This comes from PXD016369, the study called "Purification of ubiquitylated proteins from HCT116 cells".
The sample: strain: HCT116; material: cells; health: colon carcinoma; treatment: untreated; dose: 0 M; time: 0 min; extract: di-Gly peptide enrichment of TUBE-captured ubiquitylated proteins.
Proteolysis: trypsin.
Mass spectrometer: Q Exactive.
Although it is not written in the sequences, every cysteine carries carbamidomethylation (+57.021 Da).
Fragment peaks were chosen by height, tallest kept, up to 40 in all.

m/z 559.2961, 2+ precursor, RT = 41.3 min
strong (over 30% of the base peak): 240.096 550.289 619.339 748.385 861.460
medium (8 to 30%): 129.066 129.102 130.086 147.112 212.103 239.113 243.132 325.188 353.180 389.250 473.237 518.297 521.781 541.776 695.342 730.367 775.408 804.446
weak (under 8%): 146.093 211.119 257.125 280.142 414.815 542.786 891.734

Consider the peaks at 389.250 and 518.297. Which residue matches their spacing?
The spacing comes out at 129.047. That corresponds to glutamate (E), residue mass 129.043.

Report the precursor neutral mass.
In daltons, 1116.578, from (m/z − 1.00728) × 2.

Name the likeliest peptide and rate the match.
QQLETEK(+114.04)K (0.99)

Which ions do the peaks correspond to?
147.112 → y1
389.250 → y2
518.297 → y3
619.339 → y4
748.385 → y5
861.460 → y6
257.125 → b2
129.102 → y1-H2O
130.086 → y1-NH3
730.367 → y5-H2O
239.113 → b2-H2O
240.096 → b2-NH3
353.180 → b3-NH3
550.289 → precursor-H2O++
243.132 → int LE
473.237 → int TEK(+114.04)

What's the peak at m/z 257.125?
m/z 257.125 corresponds to b2, i.e. the first 2 residues (QQ), charge 1+.

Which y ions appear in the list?
y1, y2, y3, y4, y5 and y6.

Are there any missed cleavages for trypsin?
None were missed.